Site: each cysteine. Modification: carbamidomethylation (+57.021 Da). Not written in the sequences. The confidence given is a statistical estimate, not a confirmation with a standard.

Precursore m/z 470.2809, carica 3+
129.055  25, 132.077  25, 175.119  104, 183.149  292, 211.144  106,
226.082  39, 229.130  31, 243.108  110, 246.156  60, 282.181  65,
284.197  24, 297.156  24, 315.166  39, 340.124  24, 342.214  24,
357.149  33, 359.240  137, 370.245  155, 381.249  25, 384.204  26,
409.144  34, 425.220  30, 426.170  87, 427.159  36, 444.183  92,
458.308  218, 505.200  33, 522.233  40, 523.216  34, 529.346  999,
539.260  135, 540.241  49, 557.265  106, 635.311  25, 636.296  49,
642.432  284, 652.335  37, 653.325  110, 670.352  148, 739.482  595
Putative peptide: NQNSLLPIAVLAR
P(correct): 99%
Other contenders: -
Modifications: none; Molecular formula: C62H109N19O18; Bond coverage: 11 of 12; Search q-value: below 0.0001; Species: Sordaria macrospora
Identified fragments: 175.119 is y1, 183.149 is internal-LP-CO, 211.144 is internal-LP, 226.082 is b2-NH3, 229.130 is y2-NH3, 243.108 is b2, 246.156 is y2, 282.181 is internal-PIA, 284.197 is internal-IAV, 297.156 is internal-NSL-H2O, 315.166 is internal-NSL, 340.124 is b3-NH3, 342.214 is y3-NH3, 357.149 is b3, 359.240 is y3, 370.245 is y7++, 381.249 is internal-PIAV, 426.170 is b4-H2O, 427.159 is b4-NH3, 444.183 is b4, 458.308 is y4, 529.346 is y5, 539.260 is b5-H2O, 540.241 is b5-NH3, 557.265 is b5, 642.432 is y6, 652.335 is b6-H2O, 653.325 is b6-NH3, 670.352 is b6, 739.482 is y7

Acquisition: Sample organism: Sordaria macrospora. The sample: strain: R19027 (wild type); genotype: wild type; genome: PRJNA391581; material: mycelium; time: 7 days; medium: BMM liquid medium; method: trypsin digestion, pH 8. Protease: trypsin.